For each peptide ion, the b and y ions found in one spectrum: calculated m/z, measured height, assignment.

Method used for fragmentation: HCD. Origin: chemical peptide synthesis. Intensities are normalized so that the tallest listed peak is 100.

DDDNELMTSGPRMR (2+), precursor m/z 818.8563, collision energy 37
175.12: 37 [y1]
231.06: 17 [b2]
306.16: 8 [y2]
346.09: 15 [b3]
402.71: 7 [y7(2+)]
460.13: 12 [b4]
468.23: 9 [y8(2+)]
524.77: 29 [y9(2+)]
589.17: 34 [b5]
616.33: 9 [y5]
646.32: 100 [y11(2+)]
702.26: 6 [b6]
703.37: 9 [y6]
703.83: 63 [y12(2+)]
761.34: 41 [y13(2+)]
804.41: 13 [y7]
935.45: 15 [y8]
1048.54: 8 [y9]

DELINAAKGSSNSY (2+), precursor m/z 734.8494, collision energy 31
182.08: 12 [y1]
245.08: 100 [b2]
269.11: 14 [y2]
358.16: 66 [b3]
471.24: 6 [b4]
585.29: 1 [b5]
614.24: 2 [y6]
656.33: 5 [b6]
727.36: 1 [b7]
742.34: 11 [y7]
813.37: 13 [y8]
884.41: 10 [y9]
912.48: 1 [b9]
998.45: 29 [y10]
1111.54: 9 [y11]
1200.59: 2 [b12]
1224.62: 2 [y12]

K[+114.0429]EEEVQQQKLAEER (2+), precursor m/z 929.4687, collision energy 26
175.12: 50 [y1]
304.16: 84 [y2]
372.19: 34 [b2]
433.20: 57 [y3]
501.23: 56 [b3]
504.24: 97 [y4]
617.33: 68 [y5]
630.27: 37 [b4]
729.34: 60 [b5]
743.88: 81 [y12(2+)]
745.42: 53 [y6]
873.48: 59 [y7]
985.46: 33 [b7]
1001.54: 86 [y8]
1129.60: 100 [y9]
1228.66: 56 [y10]
1357.71: 36 [y11]
1486.75: 33 [y12]

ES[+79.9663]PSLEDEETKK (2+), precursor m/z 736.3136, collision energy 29
147.11: 12 [y1]
275.21: 6 [y2]
297.05: 12 [b2]
376.26: 10 [y3]
496.25: 7 [y8(2+)]
505.30: 7 [y4]
588.29: 100 [y10(2+)]
634.34: 20 [y5]
671.79: 4 [y11(2+)]
749.37: 37 [y6]
878.41: 58 [y7]
991.49: 24 [y8]
1078.53: 21 [y9]
1175.58: 18 [y10]